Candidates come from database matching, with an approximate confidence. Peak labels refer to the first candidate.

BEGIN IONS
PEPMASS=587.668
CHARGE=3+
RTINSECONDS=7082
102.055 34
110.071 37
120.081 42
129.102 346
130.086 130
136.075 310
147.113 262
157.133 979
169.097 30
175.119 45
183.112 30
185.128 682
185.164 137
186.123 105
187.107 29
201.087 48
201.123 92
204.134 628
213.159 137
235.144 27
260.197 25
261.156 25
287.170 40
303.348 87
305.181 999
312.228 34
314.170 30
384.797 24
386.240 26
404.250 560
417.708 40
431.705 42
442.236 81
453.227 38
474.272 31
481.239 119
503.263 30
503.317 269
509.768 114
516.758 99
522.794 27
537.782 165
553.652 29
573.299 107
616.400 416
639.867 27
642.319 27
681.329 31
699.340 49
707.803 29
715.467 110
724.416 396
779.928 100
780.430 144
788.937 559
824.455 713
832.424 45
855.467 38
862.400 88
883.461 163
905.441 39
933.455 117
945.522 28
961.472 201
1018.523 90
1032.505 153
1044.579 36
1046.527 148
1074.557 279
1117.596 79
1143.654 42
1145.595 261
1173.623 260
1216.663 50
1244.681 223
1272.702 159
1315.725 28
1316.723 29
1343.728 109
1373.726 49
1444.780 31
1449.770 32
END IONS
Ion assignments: 147.113 y1, 204.134 y2, 305.181 y3, 404.250 y4, 503.317 y5, 616.400 y6, 715.467 y7, 724.416 y13^2+, 788.937 y14^2+, 824.455 y15^2+, 185.128 b2, 314.170 b3, 883.461 b8, 442.236 b8^2+, 1046.527 b9, 1145.595 b10, 573.299 b10^2+, 129.102 y1-H2O, 130.086 y1-NH3, 186.123 y2-H2O, 187.107 y2-NH3, 287.170 y3-H2O, 386.240 y4-H2O, 779.928 y14-H2O^2+, 780.430 y14-NH3^2+, 157.133 a2, 855.467 a8, 1018.523 a9, 1117.596 a10, 183.112 int. VT-H2O, 185.164 int. VL-CO, 201.087 int. AE, 201.123 int. VT, 213.159 int. VL, 312.228 int. VLV, 102.055 immonium E, 136.075 immonium Y
Shortlist:
1. LAEGIRDQYVLVVTGK (very strong)
PTMs: none; Chemical formula: C79H133N21O24; Calculated mass: 1759.9832 Da; Explained intensity: 74%; Bonds covered: 11 of 15; Precursor neutral mass: 1759.982 Da

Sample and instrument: Sample details: organism: microbial mat metagenome (Epsilon- and Gammaproteobacteria); material: filamentous microbial biofilm; setting: shallow-water marine gas vent, about 3 m depth; extract: total protein, Laemmli buffer and urea, in-gel trypsin digest; method: label-free nanoLC-MS/MS, C18, Q Exactive HF, data-dependent acquisition. The protease used was trypsin.